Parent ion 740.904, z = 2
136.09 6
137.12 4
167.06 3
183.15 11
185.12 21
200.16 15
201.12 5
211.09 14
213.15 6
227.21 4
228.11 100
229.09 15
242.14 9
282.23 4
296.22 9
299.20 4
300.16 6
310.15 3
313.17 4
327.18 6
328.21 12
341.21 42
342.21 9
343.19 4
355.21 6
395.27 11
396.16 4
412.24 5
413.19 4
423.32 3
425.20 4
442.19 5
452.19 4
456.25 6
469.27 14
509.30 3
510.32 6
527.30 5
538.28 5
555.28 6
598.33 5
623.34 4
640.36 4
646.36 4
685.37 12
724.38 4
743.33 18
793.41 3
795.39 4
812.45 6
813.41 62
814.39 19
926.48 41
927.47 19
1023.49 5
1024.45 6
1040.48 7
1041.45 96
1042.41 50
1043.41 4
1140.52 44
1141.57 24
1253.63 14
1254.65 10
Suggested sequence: LNLVDLAGSENIGR(+10)
Chance of being right: 0.99
Mods: a heavy SILAC label on R14
Elemental formula: C56[13C]6H107N15[15N]4O22
Calculated mass: 1479.7921 Da
Matched intensity: 77%
Cleavages seen: 11 of 13
Source protein: Kinesin-like protein KIF11 (KIF11, P52732)
Location: 261-274
Organism: Homo sapiens
Residues whose order the peaks leave open: L1-N2, A7-G8
Peaks accounted for:
* 167.06 = y1-H2O+
* 185.12 = y1+
* 200.16 = a2+
* 211.09 = b2-NH3+
* 228.11 = b2+
* 242.14 = y2+
* 313.17 = a3+
* 341.21 = b3+
* 355.21 = y3+
* 412.24 = a4+
* 423.32 = b4-NH3+
* 452.19 = y4-NH3+
* 469.27 = y4+
* 527.30 = a5+
* 538.28 = b5-NH3+
* 555.28 = b5+
* 598.33 = y5+
* 640.36 = a6+
* 685.37 = y6+
* 724.38 = y7-H2O+
* 795.39 = y8-H2O+
* 813.41 = y8+
* 814.39 = y8+ isotope
* 926.48 = y9+
* 927.47 = y9+ isotope
* 1023.49 = y10-H2O+
* 1024.45 = y10-NH3+
* 1041.45 = y10+
* 1042.41 = y10+ isotope
* 1140.52 = y11+
* 1141.57 = y11+ isotope
* 1253.63 = y12+
* 1254.65 = y12+ isotope

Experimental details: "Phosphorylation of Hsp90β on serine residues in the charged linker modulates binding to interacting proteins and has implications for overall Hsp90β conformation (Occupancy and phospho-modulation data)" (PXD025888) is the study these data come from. Sample source (organism): Homo sapiens. The data come from Orbitrap Fusion. Low-resolution MS/MS; allow 0.5 m/z on fragment masses.